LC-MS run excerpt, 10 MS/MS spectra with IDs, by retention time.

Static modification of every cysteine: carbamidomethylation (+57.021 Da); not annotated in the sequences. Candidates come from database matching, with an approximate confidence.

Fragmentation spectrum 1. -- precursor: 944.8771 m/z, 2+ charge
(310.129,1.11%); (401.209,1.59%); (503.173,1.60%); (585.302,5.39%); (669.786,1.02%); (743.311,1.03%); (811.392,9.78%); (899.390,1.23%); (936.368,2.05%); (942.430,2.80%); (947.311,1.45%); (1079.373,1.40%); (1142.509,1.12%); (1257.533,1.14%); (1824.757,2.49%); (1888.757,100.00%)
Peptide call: M[Oxidation]PEEEDAEMPEPSPER
Probability correct: 0.90
Marked peaks:
401.209,y_3
585.302,y_5
811.392,y_7
942.430,y_8
1142.509,y_10
1257.533,y_11
503.173,b_4
947.311,b_8
936.368,prec-NH3++
1888.757,prec

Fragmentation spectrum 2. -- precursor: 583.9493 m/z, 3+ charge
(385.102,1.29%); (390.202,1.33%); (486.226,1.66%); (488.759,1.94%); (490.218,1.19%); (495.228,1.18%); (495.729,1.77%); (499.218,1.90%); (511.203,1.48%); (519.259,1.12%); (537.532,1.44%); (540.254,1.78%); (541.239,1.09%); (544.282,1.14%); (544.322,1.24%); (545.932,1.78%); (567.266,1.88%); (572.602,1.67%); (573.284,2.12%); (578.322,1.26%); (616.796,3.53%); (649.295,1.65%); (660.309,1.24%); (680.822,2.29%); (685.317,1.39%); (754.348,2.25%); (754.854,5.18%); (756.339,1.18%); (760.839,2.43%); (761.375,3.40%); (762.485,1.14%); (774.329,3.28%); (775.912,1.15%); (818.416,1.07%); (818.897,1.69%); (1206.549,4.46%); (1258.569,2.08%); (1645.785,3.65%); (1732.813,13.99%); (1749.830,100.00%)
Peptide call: NKFEELSKDDYFSK
Probability correct: 0.90
Marked peaks:
544.282,y_4
774.329,y_6
495.228,y_8++
680.822,y_11++
754.348,y_12++
545.932,y_13+++
519.259,b_4
761.375,b_6
488.759,b_8++
1206.549,b_10
685.317,b_11++
486.226,y_8-H2O++
1749.830,prec

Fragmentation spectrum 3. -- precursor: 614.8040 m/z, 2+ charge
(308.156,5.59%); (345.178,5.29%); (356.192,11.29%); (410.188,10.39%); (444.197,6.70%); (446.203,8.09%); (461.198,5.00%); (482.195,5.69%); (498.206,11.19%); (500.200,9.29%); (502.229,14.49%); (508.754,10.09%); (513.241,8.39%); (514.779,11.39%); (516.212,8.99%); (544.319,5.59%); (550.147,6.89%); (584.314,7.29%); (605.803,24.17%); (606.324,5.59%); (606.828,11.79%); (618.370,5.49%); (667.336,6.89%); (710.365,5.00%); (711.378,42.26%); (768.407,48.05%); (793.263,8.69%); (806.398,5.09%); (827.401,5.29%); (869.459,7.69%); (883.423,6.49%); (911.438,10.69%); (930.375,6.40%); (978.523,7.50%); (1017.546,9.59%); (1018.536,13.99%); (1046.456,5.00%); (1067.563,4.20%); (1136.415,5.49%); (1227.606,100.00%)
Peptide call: [Gln->pyro-Glu]-QTFTGPPENVR
Probability correct: 0.90
Marked peaks:
711.378,y_6
356.192,y_6++
768.407,y_7
869.459,y_8
508.754,y_9++
461.198,b_4
605.803,prec-H2O++

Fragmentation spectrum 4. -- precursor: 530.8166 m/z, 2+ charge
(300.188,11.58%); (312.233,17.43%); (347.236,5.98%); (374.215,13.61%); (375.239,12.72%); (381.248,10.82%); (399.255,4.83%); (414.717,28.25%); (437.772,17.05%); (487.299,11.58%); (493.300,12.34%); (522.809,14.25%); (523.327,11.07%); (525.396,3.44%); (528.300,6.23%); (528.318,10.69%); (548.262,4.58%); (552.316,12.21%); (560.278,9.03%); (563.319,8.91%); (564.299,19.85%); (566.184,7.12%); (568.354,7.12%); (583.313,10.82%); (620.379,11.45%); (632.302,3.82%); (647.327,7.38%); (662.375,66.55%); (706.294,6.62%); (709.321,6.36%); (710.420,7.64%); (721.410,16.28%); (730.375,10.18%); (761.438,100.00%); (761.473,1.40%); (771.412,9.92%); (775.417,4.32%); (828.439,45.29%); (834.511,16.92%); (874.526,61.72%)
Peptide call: SVLVVESVTK
Probability correct: 0.90
Marked peaks:
662.375,y_6
761.438,y_7
874.526,y_8
437.772,y_8++
487.299,y_9++
300.188,b_3
399.255,b_4
381.248,b_4-H2O

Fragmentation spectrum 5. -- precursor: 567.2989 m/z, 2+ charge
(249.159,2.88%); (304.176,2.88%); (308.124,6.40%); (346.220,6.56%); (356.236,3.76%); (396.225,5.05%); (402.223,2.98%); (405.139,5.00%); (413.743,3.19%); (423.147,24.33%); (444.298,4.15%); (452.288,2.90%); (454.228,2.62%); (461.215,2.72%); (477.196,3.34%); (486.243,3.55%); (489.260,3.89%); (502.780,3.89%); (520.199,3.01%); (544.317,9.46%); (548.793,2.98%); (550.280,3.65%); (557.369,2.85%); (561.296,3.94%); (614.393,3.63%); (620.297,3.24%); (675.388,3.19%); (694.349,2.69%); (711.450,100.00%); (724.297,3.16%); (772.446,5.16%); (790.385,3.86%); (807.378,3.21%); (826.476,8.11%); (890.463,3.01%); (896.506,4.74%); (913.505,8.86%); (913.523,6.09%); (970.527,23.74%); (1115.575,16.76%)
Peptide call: YGSDPGLVLGR
Probability correct: 0.99
Marked peaks:
444.298,y_4
557.369,y_5
614.393,y_6
711.450,y_7
356.236,y_7++
826.476,y_8
413.743,y_8++
913.505,y_9
970.527,y_10
308.124,b_3
423.147,b_4
520.199,b_5
405.139,b_4-H2O

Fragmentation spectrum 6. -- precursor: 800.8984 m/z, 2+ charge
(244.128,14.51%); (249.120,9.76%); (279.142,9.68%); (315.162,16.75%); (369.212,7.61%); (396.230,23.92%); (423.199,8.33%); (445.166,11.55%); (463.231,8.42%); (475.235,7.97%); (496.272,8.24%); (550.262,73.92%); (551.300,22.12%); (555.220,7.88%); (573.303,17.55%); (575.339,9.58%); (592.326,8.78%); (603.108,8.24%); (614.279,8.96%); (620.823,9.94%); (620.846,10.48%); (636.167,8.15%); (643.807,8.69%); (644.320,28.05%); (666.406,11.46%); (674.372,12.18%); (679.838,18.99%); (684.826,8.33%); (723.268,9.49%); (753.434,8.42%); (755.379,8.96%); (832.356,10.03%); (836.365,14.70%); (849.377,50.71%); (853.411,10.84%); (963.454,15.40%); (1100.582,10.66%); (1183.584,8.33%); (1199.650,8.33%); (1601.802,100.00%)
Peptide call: DKAPNLLPSDPYDR
Probability correct: 0.90
Marked peaks:
550.262,y_4
849.377,y_7
244.128,b_2
315.162,b_3
832.356,y_7-NH3

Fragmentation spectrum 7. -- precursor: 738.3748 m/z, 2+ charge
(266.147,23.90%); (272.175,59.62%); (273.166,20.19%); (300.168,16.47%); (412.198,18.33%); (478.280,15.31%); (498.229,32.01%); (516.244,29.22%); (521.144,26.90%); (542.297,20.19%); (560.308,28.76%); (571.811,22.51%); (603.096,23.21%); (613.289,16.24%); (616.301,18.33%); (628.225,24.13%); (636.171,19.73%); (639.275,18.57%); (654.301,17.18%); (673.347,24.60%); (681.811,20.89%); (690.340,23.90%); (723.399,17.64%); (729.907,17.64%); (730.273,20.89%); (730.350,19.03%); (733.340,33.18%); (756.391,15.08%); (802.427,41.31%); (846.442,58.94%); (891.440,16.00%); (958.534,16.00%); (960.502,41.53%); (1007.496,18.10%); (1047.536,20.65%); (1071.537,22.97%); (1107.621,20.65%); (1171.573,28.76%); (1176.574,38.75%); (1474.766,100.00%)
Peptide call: WIESTGIEQVGEK
Probability correct: 0.90
Marked peaks:
560.308,y_5
802.427,y_7
960.502,y_9
1047.536,y_10
1176.574,y_11
300.168,b_2
516.244,b_4
542.297,y_5-H2O
498.229,b_4-H2O
272.175,a_2

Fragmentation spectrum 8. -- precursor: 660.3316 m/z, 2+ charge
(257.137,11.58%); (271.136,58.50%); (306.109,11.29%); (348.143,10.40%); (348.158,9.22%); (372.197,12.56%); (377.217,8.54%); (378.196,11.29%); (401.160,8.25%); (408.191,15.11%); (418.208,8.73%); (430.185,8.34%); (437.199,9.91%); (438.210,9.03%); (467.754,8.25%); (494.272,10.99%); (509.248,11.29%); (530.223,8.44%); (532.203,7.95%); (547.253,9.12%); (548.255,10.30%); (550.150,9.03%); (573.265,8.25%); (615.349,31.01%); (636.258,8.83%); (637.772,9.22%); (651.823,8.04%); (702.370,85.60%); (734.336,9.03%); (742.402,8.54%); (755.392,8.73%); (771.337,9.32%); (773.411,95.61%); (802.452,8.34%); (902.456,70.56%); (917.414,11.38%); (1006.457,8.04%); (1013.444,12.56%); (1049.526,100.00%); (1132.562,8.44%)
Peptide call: NGVFEASTELPR
Probability correct: 0.90
Marked peaks:
615.349,y_5
702.370,y_6
773.411,y_7
902.456,y_8
1049.526,y_9
271.136,b_3
418.208,b_4
547.253,b_5
755.392,y_7-H2O
530.223,b_5-NH3
917.414,b_9-H2O
651.823,prec-NH3++

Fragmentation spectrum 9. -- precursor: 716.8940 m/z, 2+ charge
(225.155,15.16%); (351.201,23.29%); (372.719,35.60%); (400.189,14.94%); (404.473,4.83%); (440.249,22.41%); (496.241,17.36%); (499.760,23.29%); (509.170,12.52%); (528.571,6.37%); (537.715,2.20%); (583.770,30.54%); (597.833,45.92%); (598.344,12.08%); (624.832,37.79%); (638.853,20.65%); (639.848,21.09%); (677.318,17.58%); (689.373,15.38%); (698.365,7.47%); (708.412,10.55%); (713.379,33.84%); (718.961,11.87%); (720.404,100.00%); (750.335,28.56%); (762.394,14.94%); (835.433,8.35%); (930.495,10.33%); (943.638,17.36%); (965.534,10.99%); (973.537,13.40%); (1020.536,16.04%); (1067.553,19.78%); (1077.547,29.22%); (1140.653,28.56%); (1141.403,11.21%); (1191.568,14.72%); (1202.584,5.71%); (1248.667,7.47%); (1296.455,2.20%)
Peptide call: IKNEIDPSLTFR
Probability correct: 0.90
Marked peaks:
720.404,y_6
835.433,y_7
1077.547,y_9
598.344,b_5
713.379,b_6
930.495,y_8-H2O
225.155,b_2-NH3

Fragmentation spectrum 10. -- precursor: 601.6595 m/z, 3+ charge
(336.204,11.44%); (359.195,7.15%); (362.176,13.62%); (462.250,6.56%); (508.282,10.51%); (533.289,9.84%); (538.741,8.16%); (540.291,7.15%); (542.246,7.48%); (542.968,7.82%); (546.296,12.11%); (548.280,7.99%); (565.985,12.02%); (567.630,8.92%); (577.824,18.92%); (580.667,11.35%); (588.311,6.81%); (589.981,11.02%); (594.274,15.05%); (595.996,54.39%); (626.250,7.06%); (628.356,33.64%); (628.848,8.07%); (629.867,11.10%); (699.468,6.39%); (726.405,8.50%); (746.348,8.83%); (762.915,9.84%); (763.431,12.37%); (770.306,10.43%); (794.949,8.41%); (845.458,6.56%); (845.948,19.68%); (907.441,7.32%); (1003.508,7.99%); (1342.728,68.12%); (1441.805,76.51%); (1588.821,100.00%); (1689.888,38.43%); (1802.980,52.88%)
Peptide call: LTM[Oxidation]VSTEEIILERPR
Probability correct: 0.90
Marked peaks:
577.824,y_9++
628.356,y_10++
1342.728,y_11
1441.805,y_12
1588.821,y_13
1689.888,y_14
845.458,y_14++
362.176,b_3
548.280,b_5
540.291,y_4-NH3
595.996,prec-NH3+++
1802.980,prec

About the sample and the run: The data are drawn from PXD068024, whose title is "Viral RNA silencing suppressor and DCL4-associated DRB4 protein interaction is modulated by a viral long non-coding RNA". Sample from Nicotiana benthamiana. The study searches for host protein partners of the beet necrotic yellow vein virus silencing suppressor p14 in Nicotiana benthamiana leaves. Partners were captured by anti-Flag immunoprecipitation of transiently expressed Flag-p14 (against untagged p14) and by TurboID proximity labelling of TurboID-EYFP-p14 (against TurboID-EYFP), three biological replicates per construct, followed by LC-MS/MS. Sample details: material: leaf; treatment: TurboID-EYFP-p14 (bait); extract: streptavidin enrichment of biotinylated proteins; dose: 200 µM biotin; time: 40 h post-infiltration plus 6 h biotin; method: timsTOF Pro 2, DDA. Protein digestion was performed with trypsin.